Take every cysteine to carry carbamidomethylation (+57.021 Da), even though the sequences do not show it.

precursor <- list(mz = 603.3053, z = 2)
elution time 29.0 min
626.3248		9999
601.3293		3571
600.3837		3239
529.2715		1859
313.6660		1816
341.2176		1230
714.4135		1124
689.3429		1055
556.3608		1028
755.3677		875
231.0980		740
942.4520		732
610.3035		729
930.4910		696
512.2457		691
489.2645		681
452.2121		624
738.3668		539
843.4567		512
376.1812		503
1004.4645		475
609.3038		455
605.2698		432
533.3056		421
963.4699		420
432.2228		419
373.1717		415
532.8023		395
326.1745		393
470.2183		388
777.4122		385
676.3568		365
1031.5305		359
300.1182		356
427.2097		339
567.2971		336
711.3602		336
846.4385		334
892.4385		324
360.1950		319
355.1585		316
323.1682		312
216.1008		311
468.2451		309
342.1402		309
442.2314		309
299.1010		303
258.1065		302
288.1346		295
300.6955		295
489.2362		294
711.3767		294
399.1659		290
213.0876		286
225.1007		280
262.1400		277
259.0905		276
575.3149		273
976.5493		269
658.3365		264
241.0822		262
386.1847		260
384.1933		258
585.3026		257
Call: SSTSELPLSER
Confidence in the match: 90%
Modified residues: none
Calculated mass: 1204.5935 Da
Intensity explained: 15%
Backbone bonds with an ion: 5 of 10
Residues the ladder does not order: P7-R11
Peak assignments:
y5	601.3293
y6	714.4135
y7	843.4567
y8	930.4910
y9	1031.5305
b6	605.2698
b3-H2O	258.1065

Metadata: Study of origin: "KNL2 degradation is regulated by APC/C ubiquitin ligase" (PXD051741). Species sampled: Arabidopsis thaliana. The sample: extract: IgG bead affinity purification, in-gel tryptic digest. The proteins were cleaved with trypsin. For these measurements the instrument was maXis.